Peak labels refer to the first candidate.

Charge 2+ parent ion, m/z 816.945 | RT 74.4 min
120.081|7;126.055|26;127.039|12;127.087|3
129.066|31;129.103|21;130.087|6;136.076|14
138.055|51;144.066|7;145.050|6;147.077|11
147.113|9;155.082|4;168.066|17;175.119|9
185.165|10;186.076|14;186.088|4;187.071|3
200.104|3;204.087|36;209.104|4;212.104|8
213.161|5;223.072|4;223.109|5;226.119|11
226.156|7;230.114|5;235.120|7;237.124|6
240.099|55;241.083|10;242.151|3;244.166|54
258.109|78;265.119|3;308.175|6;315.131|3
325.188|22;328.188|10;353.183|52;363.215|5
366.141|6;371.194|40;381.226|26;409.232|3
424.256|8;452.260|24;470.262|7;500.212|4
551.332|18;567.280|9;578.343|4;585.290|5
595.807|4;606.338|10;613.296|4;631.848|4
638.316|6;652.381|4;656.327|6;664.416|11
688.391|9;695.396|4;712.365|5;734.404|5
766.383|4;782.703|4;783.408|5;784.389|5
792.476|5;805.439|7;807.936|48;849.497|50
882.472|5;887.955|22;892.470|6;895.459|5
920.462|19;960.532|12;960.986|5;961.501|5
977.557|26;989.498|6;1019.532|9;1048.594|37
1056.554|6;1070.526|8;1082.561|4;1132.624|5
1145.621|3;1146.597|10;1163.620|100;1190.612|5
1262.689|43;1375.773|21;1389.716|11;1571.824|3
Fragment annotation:
ion	m/z
y1 +K	147.113
y2 +P	244.166
y3 +H	381.226
y4 +A	452.260
y5 +V	551.332
y6 +I	664.416
y7 +Q	792.476
y8 +G	849.497
y9 +Q	977.557
y10 +A	1048.594
y11 +D	1163.620
y12 +V	1262.689
y12 2+	631.848
y13 +L	1375.773
y13 2+	688.391
b2 +EQ	258.109
b3 +L	371.194
b4 +V	470.262
b5 +D	585.290
b6 +A	656.327
b7 +Q	784.389
b10 +GQI	1082.561
b13 +VAH	1389.716
y1-H2O	129.103
y1-NH3	130.087
y2-H2O	226.156
y3-H2O	363.215
y9-NH3	960.532
y11-NH3	1146.597
b2-H2O	240.099
b2-NH3	241.083
b3-H2O	353.183
b5-H2O	567.280
b6-H2O	638.316
b7-H2O	766.383
a2	230.114
prec-H2O 2+	807.936
int. LV-CO	185.165
int. QG	186.088
int. DA	187.071
int. AQ	200.104
int. AH	209.104
int. LV	213.161
int. HP	235.120
int. QL	242.151
int. VAH	308.175
int. DAQ	315.131
int. LVD	328.188
Rank 1: EQLVDAQGQIVAHPK
Posterior probability: 99%
Mods: none; Calculated mass: 1631.8631 Da; Taxon: Bombyx mori; Observed mass: 1631.875 Da; Order not shown by the fragments: E1-Q2

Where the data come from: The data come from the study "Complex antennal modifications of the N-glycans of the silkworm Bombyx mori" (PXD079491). Sample organism: Bombyx mori. The proteins had been digested by trypsin. Recorded with HCD fragmentation (instrument: Q Exactive HF).